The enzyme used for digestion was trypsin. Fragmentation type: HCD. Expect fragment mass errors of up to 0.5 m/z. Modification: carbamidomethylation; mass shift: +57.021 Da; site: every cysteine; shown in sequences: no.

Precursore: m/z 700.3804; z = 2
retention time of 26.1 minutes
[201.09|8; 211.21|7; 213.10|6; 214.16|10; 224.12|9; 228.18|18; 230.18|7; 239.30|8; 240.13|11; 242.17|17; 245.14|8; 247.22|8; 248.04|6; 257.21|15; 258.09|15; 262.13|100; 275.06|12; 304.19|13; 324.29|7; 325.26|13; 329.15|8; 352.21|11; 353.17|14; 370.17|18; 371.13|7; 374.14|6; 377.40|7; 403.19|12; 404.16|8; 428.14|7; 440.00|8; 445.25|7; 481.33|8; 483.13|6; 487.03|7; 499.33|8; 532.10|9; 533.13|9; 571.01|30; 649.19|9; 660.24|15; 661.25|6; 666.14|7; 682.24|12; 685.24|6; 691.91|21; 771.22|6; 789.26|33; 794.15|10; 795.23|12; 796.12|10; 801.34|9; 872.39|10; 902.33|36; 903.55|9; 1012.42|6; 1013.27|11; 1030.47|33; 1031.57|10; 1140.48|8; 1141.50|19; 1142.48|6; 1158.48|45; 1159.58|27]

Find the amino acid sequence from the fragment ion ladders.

The precursor at m/z 700.3804, charge 2+, has a neutral mass of 1398.746 Da.

Here is the y series, read from the C-terminus and starting from water plus a proton (19.018):
y2 304.19: +285.17 = tentatively E + R, or V + W, order unknown
y3 403.19: +99.00 = V
y4 532.10: +128.91 = E
y5 660.24: +128.14 = K/Q
y6 789.26: +129.02 = E
y7 902.33: +113.07 = L/I
y8 1030.47: +128.14 = K/Q
y9 1158.48: +128.01 = K/Q
From: last y ion; to: whole peptide (MH+); difference: 241.27 = tentatively K/Q + L/I, order unknown

With a proton (1.007) as the starting point, the b ladder from the N-terminus reads:
b2 242.17: +241.16 = tentatively K/Q + L/I, order unknown
b3 370.17: +128.00 = K/Q

So far the sequence reads [241.16](K/Q)(K/Q)LE(K/Q)EV[285.17], with masses in place of the unread parts. Leu and Ile weigh the same, so both are written L.

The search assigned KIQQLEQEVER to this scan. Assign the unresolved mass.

The gap of 241.16 is KI, calculated 241.179.
The gap of 285.17 is ER, calculated 285.144.
Calculated mass 1398.747 Da; observed 1398.746 Da.

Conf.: 99%
Marked peaks: 304.19 = y2, 403.19 = y3, 532.10 = y4, 660.24 = y5, 789.26 = y6, 902.33 = y7, 1030.47 = y8, 1158.48 = y9, 242.17 = b2, 370.17 = b3, 771.22 = y6-H2O, 1012.42 = y8-H2O, 1140.48 = y9-H2O, 1141.50 = y9-NH3, 571.01 = y9-H2O++, 224.12 = b2-H2O, 352.21 = b3-H2O, 353.17 = b3-NH3, 481.33 = b4-NH3, 214.16 = a2, 661.25 = y5 isotope, 1031.57 = y8 isotope, 1142.48 = y9-NH3 isotope, 1159.58 = y9 isotope